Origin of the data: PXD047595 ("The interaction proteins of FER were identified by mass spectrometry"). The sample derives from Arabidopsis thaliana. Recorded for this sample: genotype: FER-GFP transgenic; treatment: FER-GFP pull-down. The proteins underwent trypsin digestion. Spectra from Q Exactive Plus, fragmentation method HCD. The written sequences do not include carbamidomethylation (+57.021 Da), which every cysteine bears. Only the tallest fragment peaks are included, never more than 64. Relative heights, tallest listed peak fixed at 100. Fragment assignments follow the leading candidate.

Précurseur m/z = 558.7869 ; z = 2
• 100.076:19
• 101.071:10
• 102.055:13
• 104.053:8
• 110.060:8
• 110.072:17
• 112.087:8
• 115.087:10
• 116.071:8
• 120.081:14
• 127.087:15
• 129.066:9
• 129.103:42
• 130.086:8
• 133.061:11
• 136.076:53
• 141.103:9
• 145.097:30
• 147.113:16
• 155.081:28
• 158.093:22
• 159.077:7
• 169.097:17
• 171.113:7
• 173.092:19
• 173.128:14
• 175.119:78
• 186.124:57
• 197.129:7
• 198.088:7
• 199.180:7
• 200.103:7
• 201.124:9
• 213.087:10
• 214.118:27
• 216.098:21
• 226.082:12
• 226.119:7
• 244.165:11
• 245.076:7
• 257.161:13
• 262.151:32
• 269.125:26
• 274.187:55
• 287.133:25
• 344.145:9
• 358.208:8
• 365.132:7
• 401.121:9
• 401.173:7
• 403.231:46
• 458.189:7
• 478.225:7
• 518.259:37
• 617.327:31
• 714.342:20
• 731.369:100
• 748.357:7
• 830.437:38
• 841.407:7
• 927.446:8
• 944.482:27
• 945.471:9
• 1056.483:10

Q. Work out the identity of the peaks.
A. [(175.119, "y_1 +R"), (274.187, "y_2 +V"), (403.231, "y_3 +E"), (518.259, "y_4 +D"), (617.327, "y_5 +V"), (731.369, "y_6 +N"), (830.437, "y_7 +V"), (944.482, "y_8 +N"), (173.092, "b_2 +AT"), (287.133, "b_3 +N"), (714.342, "b_7"), (158.093, "y_1-NH3"), (257.161, "y_2-NH3"), (927.446, "y_8-NH3"), (155.081, "b_2-H2O"), (269.125, "b_3-H2O"), (145.097, "a_2"), (186.124, "int(NV-CO)"), (198.088, "int(TN-H2O)"), (214.118, "int(NV)"), (216.098, "int(TN)"), (245.076, "int(DE)"), (344.145, "int(VDE)"), (458.189, "int(NVDE)"), (102.055, "immonium E"), (112.087, "immonium R-NH3")]

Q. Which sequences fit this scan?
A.
  ATNVNVDEVR (confident)

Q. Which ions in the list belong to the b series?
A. b2, b3 and b7.

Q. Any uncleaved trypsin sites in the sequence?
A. Missed cleavages: none.

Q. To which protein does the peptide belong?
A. (thale cress) hypothetical protein (AN1_LOCUS6189, A0A654EN28), residues 218 to 227 (not unique: other genes encoding it, 1).

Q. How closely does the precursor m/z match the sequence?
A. Calculation gives m/z 558.7858, hence an error of +1.9 ppm.